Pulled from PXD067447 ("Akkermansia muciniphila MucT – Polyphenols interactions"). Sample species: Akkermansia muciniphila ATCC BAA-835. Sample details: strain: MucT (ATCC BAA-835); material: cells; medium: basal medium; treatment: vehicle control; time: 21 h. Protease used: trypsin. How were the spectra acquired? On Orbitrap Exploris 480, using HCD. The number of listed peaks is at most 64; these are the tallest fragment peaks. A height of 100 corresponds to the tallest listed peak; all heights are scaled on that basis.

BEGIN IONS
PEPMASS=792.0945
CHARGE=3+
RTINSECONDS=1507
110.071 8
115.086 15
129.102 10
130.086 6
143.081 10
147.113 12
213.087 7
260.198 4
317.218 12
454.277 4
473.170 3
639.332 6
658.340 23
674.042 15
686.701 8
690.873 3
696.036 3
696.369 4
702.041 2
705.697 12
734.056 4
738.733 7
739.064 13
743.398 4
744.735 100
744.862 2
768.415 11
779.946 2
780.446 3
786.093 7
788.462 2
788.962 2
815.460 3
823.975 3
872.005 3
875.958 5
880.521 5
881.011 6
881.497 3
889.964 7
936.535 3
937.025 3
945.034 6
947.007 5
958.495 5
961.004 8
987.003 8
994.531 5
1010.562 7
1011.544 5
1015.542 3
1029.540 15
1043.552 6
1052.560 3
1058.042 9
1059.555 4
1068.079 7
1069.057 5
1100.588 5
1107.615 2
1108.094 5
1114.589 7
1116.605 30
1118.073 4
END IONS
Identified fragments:
147.113  y1 +K
260.198  y2 +I
317.218  y3 +G
454.277  y4 +H
994.531  y10
788.462  y15(2+)
823.975  y16(2+) +A
880.521  y17(2+) +L
945.034  y18(2+) +E
1010.562  y19(2+) +M
1068.079  y20(2+) +D
1116.605  y21(2+) +P
744.735  y21(3+)
768.415  y22(3+) +A
143.081  b2 +AA
690.873  b13(2+)
875.958  b17(2+)
961.004  b19(2+) +AV
1029.540  b20(2+) +H
1058.042  b21(2+) +G
1114.589  b22(2+) +I
129.102  y1-H2O
130.086  y1-NH3
779.946  y15-NH3(2+)
815.460  y16-NH3(2+)
872.005  y17-NH3(2+)
936.535  y18-NH3(2+)
1059.555  y20-NH3(2+)
1107.615  y21-H2O(2+)
1108.094  y21-NH3(2+)
115.086  a2
786.093  prec-H2O(3+)
213.087  PD internal
473.170  PDME internal
110.071  Imm-H
780.446  y15-NH3(2+) iso1
788.962  y15(2+) iso1
Proposed sequence: AAPDMELAGIVRRPGSEAVHGIK, high, 99%
PTMs: none
Chemical formula: C102H172N32O31S
Calculated mass: 2373.2587 Da
Mass error: +1.3 ppm
Explained intensity: 67%
Bond coverage: 14 of 22
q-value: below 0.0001
Species: Akkermansia muciniphila
Observed mass: 2373.262 Da
Residues whose order the peaks leave open: G9-R13, P14-E17, A18-V19